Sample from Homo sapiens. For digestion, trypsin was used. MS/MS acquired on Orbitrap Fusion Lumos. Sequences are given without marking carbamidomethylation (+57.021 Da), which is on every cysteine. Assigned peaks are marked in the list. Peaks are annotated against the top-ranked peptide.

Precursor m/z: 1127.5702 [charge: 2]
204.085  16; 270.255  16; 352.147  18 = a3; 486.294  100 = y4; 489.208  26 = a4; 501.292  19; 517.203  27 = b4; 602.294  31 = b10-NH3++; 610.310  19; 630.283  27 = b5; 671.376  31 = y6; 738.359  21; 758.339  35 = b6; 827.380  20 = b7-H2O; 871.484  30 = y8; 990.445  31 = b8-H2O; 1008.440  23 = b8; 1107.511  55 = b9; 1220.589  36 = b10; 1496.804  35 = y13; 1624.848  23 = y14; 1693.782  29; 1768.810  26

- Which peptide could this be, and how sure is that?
  * YTDHLQSYVIYSLGQPLEK: 0.99

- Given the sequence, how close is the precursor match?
  Expected m/z 1127.5732; deviation -2.6 ppm.